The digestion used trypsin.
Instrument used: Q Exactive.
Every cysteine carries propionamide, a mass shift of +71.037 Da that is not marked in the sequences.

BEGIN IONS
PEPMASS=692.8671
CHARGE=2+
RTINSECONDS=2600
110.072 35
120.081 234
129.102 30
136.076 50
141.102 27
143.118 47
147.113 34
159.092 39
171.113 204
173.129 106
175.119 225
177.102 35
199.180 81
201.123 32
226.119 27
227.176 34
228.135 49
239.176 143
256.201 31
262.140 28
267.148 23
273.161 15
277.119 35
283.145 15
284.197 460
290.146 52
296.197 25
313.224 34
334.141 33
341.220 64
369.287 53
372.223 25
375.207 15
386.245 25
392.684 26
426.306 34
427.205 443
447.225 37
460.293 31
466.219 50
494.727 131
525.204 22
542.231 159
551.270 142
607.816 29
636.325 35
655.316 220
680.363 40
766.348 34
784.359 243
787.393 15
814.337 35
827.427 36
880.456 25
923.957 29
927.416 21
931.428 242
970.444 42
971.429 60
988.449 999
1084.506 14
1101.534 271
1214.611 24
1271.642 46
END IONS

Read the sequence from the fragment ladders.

The precursor m/z of 692.8671 at charge 2+ translates to a neutral mass of 1383.720 Da.

y ions, from the C-terminus, starting at water plus a proton (19.018):
y1 175.119: +156.101 = R
y2 290.146: +115.027 = D
y3 427.205: +137.059 = H
y4 542.231: +115.026 = D
y5 655.316: +113.085 = L/I
y6 784.359: +129.043 = E
y7 931.428: +147.069 = F
y8 988.449: +57.021 = G
y9 1101.534: +113.085 = L/I
y10 1214.611: +113.077 = L/I
y11 1271.642: +57.031 = G
Remainder from the last y ion to MH+: 113.08 = L/I

Stepping through the b ions from the N-terminus, beginning from a proton (1.007):
b2 171.113: +170.106 = a mass that would fit A + V, or G + L/I
b3 284.197: +113.084 = L/I

The matching sequence is LGLLGFEIDHDR, which has a calculated mass of 1383.715 Da. Telling L from I takes more than these masses.

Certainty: 99%
Explained peaks: 110.072 (imm. H); 120.081 (imm. F); 143.118 (a_2); 171.113 (b_2); 175.119 (y_1); 199.180 (int. LL-CO); 227.176 (int. LL); 256.201 (a_3); 277.119 (int. FE); 284.197 (b_3); 290.146 (y_2); 334.141 (int. GFE); 341.220 (int. GLLG); 392.684 (y_6²⁺); 427.205 (y_3); 447.225 (int. LGFE); 466.219 (y_7²⁺); 494.727 (y_8²⁺); 525.204 (y_4-NH3); 542.231 (y_4); 551.270 (y_9²⁺); 607.816 (y_10²⁺); 636.325 (y_11²⁺); 655.316 (y_5); 766.348 (y_6-H2O); 784.359 (y_6); 931.428 (y_7); 970.444 (y_8-H2O); 971.429 (y_8-NH3); 988.449 (y_8); 1084.506 (y_9-NH3); 1101.534 (y_9); 1214.611 (y_10); 1271.642 (y_11)